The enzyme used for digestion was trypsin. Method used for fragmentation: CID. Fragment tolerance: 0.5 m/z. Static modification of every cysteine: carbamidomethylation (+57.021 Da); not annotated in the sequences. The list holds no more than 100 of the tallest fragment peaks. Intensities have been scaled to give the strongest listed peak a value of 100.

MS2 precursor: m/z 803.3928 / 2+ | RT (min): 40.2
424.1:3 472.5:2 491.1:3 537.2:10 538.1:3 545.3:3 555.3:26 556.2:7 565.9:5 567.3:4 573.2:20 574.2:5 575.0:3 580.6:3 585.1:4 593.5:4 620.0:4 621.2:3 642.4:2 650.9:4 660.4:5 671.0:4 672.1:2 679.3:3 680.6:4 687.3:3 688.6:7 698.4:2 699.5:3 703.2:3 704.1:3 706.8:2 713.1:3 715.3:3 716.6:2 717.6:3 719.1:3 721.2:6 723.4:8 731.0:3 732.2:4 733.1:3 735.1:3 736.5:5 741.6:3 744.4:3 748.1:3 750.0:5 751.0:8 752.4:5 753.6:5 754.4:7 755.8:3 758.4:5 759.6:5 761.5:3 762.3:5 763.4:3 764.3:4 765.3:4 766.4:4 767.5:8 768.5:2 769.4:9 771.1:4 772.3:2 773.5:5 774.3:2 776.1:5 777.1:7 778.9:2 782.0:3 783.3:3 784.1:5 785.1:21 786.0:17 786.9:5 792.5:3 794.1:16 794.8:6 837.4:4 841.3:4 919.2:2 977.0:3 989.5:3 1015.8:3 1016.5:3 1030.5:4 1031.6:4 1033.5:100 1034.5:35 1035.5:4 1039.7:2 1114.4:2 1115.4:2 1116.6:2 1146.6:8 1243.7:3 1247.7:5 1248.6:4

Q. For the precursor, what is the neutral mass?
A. Result 1604.771 Da; calc: (m/z − 1.00728) × 2.

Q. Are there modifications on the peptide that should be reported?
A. No, none to report.

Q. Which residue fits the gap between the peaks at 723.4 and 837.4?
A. Taking the difference yields 114.0, in agreement with asparagine (N), residue mass 114.0.

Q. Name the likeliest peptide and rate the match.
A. TEGATLPVNTQMSEK (0.99)

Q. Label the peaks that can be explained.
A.
1033.5 y9
1034.5 y9 isotope
555.3 b6-H2O
573.2 b6
794.1 precursor-H2O++
769.4 b8
723.4 y6
556.2 b6-H2O isotope
574.2 b6 isotope
1247.7 y11
837.4 y7
1248.6 y11 isotope
1016.5 y9-NH3
545.3 a6